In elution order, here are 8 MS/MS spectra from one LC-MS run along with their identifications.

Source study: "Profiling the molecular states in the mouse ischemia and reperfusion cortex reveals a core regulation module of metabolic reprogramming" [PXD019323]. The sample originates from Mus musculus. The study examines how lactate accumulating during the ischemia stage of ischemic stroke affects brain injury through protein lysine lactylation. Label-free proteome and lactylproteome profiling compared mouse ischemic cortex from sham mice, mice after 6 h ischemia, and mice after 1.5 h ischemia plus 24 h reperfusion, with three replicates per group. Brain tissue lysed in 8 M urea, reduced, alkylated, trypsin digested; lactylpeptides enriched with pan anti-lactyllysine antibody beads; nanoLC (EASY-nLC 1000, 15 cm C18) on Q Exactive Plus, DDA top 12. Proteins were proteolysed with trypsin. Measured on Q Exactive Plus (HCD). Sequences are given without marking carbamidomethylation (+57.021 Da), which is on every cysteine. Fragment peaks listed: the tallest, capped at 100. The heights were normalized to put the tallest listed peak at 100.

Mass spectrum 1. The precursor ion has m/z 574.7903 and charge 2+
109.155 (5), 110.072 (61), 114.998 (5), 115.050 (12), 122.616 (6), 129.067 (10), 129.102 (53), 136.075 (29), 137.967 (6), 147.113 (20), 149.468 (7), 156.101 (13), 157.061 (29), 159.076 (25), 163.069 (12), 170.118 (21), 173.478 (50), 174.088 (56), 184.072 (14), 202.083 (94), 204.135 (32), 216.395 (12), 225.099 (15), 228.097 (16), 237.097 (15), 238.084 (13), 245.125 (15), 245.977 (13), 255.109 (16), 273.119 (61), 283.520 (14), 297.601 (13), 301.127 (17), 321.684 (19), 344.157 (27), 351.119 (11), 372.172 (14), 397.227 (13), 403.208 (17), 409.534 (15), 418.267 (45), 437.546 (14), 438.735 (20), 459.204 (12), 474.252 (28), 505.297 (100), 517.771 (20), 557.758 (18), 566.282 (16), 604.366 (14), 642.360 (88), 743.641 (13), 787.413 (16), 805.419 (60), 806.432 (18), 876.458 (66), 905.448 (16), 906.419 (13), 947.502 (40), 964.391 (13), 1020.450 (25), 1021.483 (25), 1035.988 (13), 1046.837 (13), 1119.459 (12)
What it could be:
#1 NSAAYHSK[hydroxyisobutyryl]GK (prob. 0.90)
Explained intensity: 65% | Protein match: BAR/IMD domain-containing adapter protein 2 (Baiap2, Q8BKX1) | Order not shown by the fragments: none
Peak assignments:
110.072: imm(H)
129.102: y1-H2O
136.075: imm(Y)
147.113: y1
159.076: internal SA
174.088: a2
184.072: b2-H2O
202.083: b2
204.135: y2
225.099: internal HS
245.125: a3
255.109: b3-H2O
273.119: b3
321.684: y5++
344.157: b4
403.208: y6++
418.267: y3
438.735: y7++
474.252: y8++
505.297: y4
517.771: y9++
566.282: precursor-NH3++
642.360: y5
787.413: y6-H2O
805.419: y6
876.458: y7
947.502: y8

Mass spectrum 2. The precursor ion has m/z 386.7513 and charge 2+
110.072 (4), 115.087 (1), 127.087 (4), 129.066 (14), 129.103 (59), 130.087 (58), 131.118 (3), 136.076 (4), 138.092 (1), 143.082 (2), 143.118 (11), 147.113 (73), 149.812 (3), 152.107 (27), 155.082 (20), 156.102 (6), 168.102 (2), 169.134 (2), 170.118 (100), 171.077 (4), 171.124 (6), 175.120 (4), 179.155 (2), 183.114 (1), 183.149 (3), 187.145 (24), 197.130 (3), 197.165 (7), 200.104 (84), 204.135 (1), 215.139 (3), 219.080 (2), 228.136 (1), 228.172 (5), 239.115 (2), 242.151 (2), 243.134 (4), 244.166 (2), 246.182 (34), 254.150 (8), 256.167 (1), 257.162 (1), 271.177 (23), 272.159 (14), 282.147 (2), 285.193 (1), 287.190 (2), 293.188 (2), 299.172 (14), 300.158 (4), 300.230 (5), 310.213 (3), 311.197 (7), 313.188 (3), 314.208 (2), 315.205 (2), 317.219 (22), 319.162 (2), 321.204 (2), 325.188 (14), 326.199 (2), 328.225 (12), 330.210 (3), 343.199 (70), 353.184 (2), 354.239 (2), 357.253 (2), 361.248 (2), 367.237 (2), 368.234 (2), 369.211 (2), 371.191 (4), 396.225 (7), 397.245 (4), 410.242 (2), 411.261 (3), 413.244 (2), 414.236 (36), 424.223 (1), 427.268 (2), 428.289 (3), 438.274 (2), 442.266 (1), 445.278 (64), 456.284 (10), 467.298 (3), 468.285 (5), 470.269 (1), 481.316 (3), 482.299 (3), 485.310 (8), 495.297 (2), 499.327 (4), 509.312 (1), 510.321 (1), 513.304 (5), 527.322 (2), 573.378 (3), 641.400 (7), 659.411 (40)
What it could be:
#1 LK[hydroxyisobutyryl]GAAVK (prob. 0.90)
Explained intensity: 58% | Protein match: Calcium/calmodulin-dependent protein kinase type II subunit alpha (Camk2a, P11798) | Order not shown by the fragments: G3-A4
Peak assignments:
129.103: y1-H2O
130.087: y1-NH3
147.113: y1
200.104: internal GAA
228.172: y2-H2O
242.151: internal AAV
246.182: y2
299.172: internal GAAV
300.230: a2
310.213: b2-H2O
311.197: b2-NH3
317.219: y3
328.225: b2
330.210: y6++
343.199: internal K[hydroxyisobutyryl]GA
357.253: a3
367.237: b3-H2O
414.236: internal K[hydroxyisobutyryl]GAA
428.289: a4
438.274: b4-H2O
445.278: y5
456.284: b4
499.327: a5
509.312: b5-H2O
527.322: b5
659.411: y6

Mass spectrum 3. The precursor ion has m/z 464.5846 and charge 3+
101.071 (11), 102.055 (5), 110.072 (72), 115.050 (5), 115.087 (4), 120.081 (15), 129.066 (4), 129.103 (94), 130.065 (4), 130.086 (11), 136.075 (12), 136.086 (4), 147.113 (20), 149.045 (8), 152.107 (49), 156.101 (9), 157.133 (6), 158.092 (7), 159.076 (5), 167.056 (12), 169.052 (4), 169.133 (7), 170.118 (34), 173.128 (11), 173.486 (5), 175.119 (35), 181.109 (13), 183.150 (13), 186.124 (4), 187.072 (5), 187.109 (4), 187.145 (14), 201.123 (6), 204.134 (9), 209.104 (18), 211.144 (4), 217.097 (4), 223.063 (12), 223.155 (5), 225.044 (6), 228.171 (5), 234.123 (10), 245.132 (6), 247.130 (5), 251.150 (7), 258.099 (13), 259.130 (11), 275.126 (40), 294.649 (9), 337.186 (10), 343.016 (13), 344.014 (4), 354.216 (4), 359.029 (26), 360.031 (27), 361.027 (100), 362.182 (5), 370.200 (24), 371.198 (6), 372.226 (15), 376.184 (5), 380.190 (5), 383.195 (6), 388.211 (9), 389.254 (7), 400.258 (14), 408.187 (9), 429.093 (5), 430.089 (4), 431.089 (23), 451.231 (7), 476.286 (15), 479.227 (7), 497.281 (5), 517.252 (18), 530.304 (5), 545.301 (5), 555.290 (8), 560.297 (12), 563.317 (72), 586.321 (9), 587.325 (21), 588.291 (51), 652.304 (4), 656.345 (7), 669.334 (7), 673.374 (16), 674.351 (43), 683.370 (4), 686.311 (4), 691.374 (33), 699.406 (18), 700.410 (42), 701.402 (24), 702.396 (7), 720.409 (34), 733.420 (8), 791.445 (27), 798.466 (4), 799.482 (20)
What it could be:
#1 HHLEALQSSK[hydroxyisobutyryl]R (prob. 0.90)
Explained intensity: 34% | Order not shown by the fragments: none
Peak assignments:
101.071: imm(Q)
102.055: imm(E)
110.072: imm(H)
158.092: y1-NH3
175.119: y1
247.130: a2
259.130: b4++
275.126: b2
294.649: b5++
337.186: y5-H2O++
370.200: b3-H2O
372.226: y2-NH3
388.211: b3
389.254: y2
451.231: internal HLEA
476.286: y3
517.252: b4
545.301: y4-H2O
560.297: a5
563.317: y4
588.291: b5
674.351: y5-NH3
683.370: b6-H2O
691.374: y5

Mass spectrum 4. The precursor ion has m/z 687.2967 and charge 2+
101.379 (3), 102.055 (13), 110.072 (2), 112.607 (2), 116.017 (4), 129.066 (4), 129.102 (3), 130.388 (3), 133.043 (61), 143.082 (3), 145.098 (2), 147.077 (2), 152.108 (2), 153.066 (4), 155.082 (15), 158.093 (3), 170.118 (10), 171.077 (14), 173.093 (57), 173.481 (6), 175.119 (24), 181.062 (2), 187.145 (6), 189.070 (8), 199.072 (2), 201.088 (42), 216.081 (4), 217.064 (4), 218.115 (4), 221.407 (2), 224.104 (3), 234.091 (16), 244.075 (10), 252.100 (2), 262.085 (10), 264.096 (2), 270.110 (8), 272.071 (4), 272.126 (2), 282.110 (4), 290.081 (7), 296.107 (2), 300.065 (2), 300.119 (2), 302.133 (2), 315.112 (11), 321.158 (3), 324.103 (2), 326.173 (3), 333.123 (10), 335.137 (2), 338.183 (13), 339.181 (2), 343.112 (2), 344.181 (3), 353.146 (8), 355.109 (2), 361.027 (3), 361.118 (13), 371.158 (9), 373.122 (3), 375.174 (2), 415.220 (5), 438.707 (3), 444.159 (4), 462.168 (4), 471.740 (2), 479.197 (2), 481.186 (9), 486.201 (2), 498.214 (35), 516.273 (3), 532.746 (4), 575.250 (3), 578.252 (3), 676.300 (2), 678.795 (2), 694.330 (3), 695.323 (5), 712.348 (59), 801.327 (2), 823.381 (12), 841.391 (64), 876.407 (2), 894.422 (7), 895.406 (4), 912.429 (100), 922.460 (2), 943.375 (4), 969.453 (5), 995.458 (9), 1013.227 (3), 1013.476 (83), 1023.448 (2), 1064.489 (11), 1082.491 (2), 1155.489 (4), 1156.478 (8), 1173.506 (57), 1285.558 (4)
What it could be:
#1 AECTAEK[hydroxyisobutyryl]CYR (prob. 0.90)
Explained intensity: 77% | Protein match: NADP-dependent malic enzyme, mitochondrial (Me3, Q8BMF3) | Order not shown by the fragments: A1-E2
Peak assignments:
102.055: imm(E)
133.043: imm(C(cam))
158.093: y1-NH3
173.093: a2
175.119: y1
201.088: b2
234.091: internal CT-CO
244.075: internal CT-H2O
262.085: internal CT
272.071: internal EC-H2O
290.081: internal EC
296.107: internal CY-CO
302.133: internal TAE
321.158: y2-NH3
324.103: internal CY
326.173: internal EK[hydroxyisobutyryl]-H2O
333.123: a3
338.183: y2
343.112: b3-H2O
344.181: internal EK[hydroxyisobutyryl]
361.118: b3
375.174: internal K[hydroxyisobutyryl]C
415.220: internal AEK[hydroxyisobutyryl]
444.159: b4-H2O
462.168: b4
481.186: y3-NH3
498.214: y3
575.250: internal AEK[hydroxyisobutyryl]C
578.252: y8-H2O++
695.323: y4-NH3
712.348: y4
823.381: y5-H2O
841.391: y5
894.422: y6-H2O
895.406: y6-NH3
912.429: y6
995.458: y7-H2O
1013.476: y7
1155.489: y8-H2O
1156.478: y8-NH3
1173.506: y8

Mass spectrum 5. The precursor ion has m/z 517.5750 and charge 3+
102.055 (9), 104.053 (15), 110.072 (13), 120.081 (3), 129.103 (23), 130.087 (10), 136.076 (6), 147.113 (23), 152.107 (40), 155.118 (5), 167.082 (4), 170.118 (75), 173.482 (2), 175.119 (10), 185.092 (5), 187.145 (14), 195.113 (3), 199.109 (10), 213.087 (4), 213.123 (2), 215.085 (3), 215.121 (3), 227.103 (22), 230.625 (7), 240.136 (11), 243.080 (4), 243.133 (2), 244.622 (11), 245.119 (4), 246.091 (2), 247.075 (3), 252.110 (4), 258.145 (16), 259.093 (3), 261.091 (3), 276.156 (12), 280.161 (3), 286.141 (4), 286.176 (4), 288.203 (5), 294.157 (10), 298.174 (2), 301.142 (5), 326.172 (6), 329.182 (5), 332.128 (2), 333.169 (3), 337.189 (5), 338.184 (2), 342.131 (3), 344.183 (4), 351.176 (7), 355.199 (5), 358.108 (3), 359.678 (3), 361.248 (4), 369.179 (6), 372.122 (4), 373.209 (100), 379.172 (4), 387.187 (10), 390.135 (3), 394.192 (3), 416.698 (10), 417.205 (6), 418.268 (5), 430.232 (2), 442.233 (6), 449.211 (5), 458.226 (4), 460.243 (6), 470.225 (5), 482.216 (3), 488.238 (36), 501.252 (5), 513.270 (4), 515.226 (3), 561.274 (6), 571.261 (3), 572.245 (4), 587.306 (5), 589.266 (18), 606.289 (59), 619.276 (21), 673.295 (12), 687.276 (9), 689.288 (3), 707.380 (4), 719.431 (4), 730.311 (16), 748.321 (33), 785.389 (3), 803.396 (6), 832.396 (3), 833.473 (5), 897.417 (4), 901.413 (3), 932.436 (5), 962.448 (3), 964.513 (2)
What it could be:
#1 KEEMAK[hydroxyisobutyryl]EMDPEK (prob. 0.90)
Explained intensity: 52% | Protein match: Auxilin (Dnajc6, Q80TZ3) | Order not shown by the fragments: K1-E2, M4-A5
Peak assignments:
102.055: imm(E)
104.053: imm(M)
129.103: y1-H2O
130.087: y1-NH3
147.113: y1
185.092: b3-H2O++
199.109: internal PE-CO
213.087: internal DP
227.103: internal PE
240.136: b2-H2O
243.080: internal EM-H2O
244.622: y4++
247.075: internal MD
258.145: b2
259.093: internal EE
261.091: internal EM
276.156: y2
286.176: internal AK[hydroxyisobutyryl]
326.172: internal K[hydroxyisobutyryl]E-H2O
332.128: internal EMA
342.131: internal DPE
344.183: internal K[hydroxyisobutyryl]E
355.199: y3-H2O
369.179: b3-H2O
372.122: internal EEM-H2O
373.209: y3
387.187: b3
390.135: internal EEM
470.225: y4-H2O
488.238: y4
561.274: a5
571.261: b5-H2O
572.245: b5-NH3
589.266: b5
619.276: y5
730.311: y6-H2O
748.321: y6
785.389: b6-H2O
803.396: b6
932.436: b7
962.448: y7

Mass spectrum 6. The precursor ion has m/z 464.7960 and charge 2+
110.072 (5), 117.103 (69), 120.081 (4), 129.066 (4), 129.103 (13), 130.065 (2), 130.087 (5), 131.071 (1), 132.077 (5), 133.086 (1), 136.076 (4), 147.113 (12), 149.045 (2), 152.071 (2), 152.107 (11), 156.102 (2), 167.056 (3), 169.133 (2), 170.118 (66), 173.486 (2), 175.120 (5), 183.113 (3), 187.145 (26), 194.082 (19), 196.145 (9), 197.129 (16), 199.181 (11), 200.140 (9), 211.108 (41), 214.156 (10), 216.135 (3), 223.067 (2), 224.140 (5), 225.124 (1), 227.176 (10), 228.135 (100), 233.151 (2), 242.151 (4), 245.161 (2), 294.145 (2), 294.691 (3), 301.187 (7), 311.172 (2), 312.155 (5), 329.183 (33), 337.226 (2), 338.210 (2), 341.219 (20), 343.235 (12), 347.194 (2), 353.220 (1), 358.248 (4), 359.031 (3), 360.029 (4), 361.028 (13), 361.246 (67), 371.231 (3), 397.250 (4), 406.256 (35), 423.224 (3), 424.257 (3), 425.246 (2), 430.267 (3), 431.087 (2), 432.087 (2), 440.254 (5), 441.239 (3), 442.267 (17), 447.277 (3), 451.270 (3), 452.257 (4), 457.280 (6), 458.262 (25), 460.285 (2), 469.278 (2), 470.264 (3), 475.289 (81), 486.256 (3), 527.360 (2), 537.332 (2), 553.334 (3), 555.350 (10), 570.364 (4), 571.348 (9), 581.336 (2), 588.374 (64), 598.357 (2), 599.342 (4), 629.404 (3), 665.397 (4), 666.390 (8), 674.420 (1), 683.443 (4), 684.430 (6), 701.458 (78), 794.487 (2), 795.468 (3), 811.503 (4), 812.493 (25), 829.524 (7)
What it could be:
#1 VQIINK[hydroxyisobutyryl]K (prob. 0.90)
Explained intensity: 61% | Order not shown by the fragments: none
Peak assignments:
129.103: y1-H2O
130.087: y1-NH3
147.113: y1
199.181: internal II-CO
200.140: a2
211.108: b2-NH3
214.156: internal QI-CO
227.176: internal II
228.135: b2
242.151: internal QI
294.691: y4++
301.187: internal NK[hydroxyisobutyryl]-CO
329.183: internal NK[hydroxyisobutyryl]
341.219: b3
343.235: y2-H2O
361.246: y2
442.267: internal INK[hydroxyisobutyryl]
457.280: y3-H2O
458.262: y3-NH3
469.278: internal QIIN
475.289: y3
555.350: internal IINK[hydroxyisobutyryl]
570.364: y4-H2O
571.348: y4-NH3
588.374: y4
684.430: y5-NH3
701.458: y5
812.493: y6-NH3
829.524: y6

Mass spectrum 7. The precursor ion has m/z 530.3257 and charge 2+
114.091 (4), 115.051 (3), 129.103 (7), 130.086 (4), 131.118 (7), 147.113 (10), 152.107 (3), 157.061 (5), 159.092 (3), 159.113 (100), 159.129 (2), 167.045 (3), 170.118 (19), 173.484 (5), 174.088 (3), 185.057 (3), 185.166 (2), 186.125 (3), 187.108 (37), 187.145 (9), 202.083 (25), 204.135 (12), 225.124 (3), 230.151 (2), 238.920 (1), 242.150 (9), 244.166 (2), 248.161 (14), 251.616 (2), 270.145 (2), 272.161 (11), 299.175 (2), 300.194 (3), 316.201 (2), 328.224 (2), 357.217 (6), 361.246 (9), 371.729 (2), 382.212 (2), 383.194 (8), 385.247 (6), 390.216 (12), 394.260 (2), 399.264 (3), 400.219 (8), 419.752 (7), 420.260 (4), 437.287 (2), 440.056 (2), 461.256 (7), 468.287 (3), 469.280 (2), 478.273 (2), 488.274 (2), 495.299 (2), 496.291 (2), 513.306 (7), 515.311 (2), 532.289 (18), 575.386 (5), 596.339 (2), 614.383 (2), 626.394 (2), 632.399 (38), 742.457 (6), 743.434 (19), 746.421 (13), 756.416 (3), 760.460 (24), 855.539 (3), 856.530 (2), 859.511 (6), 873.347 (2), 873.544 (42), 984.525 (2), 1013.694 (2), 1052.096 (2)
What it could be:
#1 SVLQGK[hydroxyisobutyryl]LTK (prob. 0.90)
Explained intensity: 59% | Order not shown by the fragments: S1-V2, G5-K6
Peak assignments:
129.103: y1-H2O
130.086: y1-NH3
147.113: y1
159.113: a2
187.108: b2
230.151: y2-H2O
242.150: internal LQ
244.166: internal GK[hydroxyisobutyryl]-CO
248.161: y2
272.161: internal GK[hydroxyisobutyryl]
299.175: internal LQG
300.194: b3
328.224: internal K[hydroxyisobutyryl]L
361.246: y3
371.729: y6-H2O++
385.247: internal GK[hydroxyisobutyryl]L
400.219: internal QGK[hydroxyisobutyryl]
513.306: internal LQGK[hydroxyisobutyryl]
614.383: y5-H2O
632.399: y5
743.434: y6-NH3
760.460: y6
855.539: y7-H2O
873.544: y7

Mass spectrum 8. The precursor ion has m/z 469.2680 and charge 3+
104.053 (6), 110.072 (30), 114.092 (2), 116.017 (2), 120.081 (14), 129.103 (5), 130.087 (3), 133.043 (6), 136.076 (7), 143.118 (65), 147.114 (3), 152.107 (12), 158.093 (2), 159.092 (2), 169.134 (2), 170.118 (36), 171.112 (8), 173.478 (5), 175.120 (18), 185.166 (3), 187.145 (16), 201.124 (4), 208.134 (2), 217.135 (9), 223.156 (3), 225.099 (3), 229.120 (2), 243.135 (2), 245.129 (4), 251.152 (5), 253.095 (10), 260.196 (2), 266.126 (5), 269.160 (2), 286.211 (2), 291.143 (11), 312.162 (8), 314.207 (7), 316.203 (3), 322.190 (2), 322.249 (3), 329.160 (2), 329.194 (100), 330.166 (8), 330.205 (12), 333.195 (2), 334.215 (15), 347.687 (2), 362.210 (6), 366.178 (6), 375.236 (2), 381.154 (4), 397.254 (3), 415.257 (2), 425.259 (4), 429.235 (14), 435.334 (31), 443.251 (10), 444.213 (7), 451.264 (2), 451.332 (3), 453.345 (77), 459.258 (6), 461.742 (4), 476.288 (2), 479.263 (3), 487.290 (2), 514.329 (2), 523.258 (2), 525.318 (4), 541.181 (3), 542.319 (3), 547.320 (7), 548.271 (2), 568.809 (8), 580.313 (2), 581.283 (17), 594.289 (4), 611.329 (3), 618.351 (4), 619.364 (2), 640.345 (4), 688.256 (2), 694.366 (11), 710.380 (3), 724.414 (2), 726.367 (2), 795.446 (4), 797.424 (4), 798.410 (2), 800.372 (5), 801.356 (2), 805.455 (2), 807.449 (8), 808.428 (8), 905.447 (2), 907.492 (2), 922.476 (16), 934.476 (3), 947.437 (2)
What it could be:
#1 GIVK[hydroxyisobutyryl]DIIHDPGR (prob. 0.90)
Explained intensity: 42% | Order not shown by the fragments: G1-I2, H8-D9, P10-G11
Peak assignments:
110.072: imm(H)
143.118: a2
158.093: y1-NH3
171.112: b2
175.120: y1
291.143: y5++
329.194: y3
347.687: y6++
366.178: internal IHD
429.235: internal VK[hydroxyisobutyryl]D
443.251: internal K[hydroxyisobutyryl]DI
461.742: y8++
479.263: internal DIIH
542.319: internal IVK[hydroxyisobutyryl]D
568.809: y9++
581.283: y5
694.366: y6
807.449: y7
905.447: y8-NH3
922.476: y8